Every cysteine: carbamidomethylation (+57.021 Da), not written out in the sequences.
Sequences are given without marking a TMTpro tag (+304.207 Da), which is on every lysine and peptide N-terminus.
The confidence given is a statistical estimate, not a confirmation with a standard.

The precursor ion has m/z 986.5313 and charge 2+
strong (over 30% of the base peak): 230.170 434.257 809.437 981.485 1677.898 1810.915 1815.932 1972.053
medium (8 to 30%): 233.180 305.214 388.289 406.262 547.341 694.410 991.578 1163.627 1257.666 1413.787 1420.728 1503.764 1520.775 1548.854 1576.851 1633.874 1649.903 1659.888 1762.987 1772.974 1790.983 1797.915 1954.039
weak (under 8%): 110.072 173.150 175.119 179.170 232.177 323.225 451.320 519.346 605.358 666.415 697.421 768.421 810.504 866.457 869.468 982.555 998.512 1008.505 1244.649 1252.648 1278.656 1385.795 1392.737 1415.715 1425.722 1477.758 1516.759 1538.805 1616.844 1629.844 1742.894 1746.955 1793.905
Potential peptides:
* EIFDGDKYTIY (almost certain)
Formula: C80[13C]14H140N14[15N]4O27
Monoisotopic mass: 1971.0486 Da
Precursor mass error: -0.3 ppm
Protein: Titin (TTN, A0A9F5I8Y1)
Organism: Python bivittatus
Precursor neutral mass: 1971.048 Da
Specificity: one end was not made by the enzyme
Order not shown by the fragments: none
Fragment ions: 1972.053 precursor | 434.257 b1 | 809.437 b4 | 981.485 b6 | 1677.898 b9 | 1576.851 b8 | 1659.888 b9-H2O | 547.341 b2 | 1163.627 y7 | 991.578 y5 | 305.214 intact tag | 1413.787 b7 | 1790.983 b10 | 694.410 b3 | 1548.854 a8 | 1762.987 a10 | 406.262 a1 | 1772.974 b10-H2O | 1649.903 a9 | 1425.722 y9 | 519.346 a2 | 1278.656 y8 | 1538.805 y10 | 866.457 b5 | 810.504 int. KYTI | 666.415 a3 | 1385.795 a7 | 605.358 int. GDK | 697.421 int. KYT | 768.421 int. GDKY

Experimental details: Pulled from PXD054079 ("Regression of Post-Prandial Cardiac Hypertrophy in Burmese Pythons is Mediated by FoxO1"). The sample derives from Python bivittatus. Recorded for this sample: material: heart ventricle tissue; mixed: pooled feeding timepoints (TMT multiplex). The protease here was trypsin. Measurements were performed with Q Exactive HF-X as the instrument. Peaks come from MaxQuant's processed lists, in which most multiply charged fragments are given as 1+.